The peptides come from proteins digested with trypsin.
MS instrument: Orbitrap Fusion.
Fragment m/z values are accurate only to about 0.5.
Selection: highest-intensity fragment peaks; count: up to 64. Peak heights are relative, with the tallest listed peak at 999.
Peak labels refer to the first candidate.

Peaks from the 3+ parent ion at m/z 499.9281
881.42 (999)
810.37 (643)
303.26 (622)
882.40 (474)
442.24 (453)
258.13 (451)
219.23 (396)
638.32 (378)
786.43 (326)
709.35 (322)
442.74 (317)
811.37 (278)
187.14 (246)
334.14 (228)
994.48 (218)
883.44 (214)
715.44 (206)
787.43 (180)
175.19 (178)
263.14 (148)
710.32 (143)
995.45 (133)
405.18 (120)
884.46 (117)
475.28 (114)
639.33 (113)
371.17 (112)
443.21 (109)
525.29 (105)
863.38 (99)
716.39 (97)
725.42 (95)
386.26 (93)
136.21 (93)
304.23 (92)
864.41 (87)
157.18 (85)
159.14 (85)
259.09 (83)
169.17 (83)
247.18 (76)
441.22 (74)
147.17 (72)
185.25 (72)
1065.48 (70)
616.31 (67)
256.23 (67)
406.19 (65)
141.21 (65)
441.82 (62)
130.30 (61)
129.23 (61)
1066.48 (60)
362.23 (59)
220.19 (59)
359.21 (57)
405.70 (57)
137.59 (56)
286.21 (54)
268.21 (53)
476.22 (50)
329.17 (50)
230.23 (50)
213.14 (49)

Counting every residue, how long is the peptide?
14 residues.

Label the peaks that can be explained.
175.19 (y1), 303.26 (y2), 475.28 (y4), 638.32 (y5), 709.35 (y6), 810.37 (y7), 405.70 (y7(2+)), 881.42 (y8), 441.22 (y8(2+)), 994.48 (y9), 1065.48 (y10), 247.18 (b2), 362.23 (b3), 157.18 (y1-18), 286.21 (y2-17), 863.38 (y8-18), 386.26 (b8-18(2+)), 219.23 (a2), 334.14 (a3), 405.18 (a4), 136.21 (immonium Y), 639.33 (y5 13C), 710.32 (y6 13C), 811.37 (y7 13C), 882.40 (y8 13C), 995.45 (y9 13C), 1066.48 (y10 13C)

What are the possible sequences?
VFDAAIATAYGDKR, probability 99%

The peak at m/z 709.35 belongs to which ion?
That's y6 at m/z 709.35, in other words the last 6 residues (AYGDKR), charge 1+.

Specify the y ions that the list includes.
y1, y2, y4, y5, y6, y7, y8, y9 and y10.